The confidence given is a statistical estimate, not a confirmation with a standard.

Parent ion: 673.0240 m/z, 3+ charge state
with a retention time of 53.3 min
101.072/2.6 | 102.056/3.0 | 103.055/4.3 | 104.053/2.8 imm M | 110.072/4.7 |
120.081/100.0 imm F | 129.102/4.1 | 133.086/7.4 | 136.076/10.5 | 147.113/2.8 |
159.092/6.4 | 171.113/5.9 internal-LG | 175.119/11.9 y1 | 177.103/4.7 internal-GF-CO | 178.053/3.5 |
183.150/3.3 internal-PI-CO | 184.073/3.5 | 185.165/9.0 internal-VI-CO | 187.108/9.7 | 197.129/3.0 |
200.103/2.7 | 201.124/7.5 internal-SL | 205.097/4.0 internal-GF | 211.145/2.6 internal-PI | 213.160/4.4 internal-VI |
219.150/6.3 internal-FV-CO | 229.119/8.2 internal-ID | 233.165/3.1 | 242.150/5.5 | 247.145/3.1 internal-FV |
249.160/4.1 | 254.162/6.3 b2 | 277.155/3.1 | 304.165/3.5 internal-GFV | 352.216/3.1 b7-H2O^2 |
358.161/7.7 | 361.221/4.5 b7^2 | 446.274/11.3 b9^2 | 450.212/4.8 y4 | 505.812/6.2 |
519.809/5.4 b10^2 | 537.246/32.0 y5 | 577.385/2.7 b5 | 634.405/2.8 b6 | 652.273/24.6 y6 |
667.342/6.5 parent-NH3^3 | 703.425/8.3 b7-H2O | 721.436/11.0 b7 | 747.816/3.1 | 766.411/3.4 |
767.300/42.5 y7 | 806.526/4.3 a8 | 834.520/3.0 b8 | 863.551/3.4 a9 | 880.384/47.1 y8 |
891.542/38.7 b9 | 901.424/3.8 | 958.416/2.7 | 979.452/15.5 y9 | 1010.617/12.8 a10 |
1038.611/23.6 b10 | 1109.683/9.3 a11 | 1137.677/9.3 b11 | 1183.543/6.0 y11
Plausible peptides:
* PRPILGSLGFVIDDSGSMR 0.99
PTMs: none
Molecular formula: C88H145N25O27S
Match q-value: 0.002
Observed mass: 2016.050 Da
Residues whose order the peaks leave open: P1-R2, P3-L5, G16-M18

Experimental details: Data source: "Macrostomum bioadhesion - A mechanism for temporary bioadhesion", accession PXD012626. Material from Macrostomum lignano was analysed. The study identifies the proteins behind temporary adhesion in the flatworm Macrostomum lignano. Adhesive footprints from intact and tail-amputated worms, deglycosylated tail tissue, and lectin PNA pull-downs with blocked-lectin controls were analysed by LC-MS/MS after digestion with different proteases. Digestion was done with trypsin. Peptides were fragmented with HCD and the spectra were recorded on Q Exactive.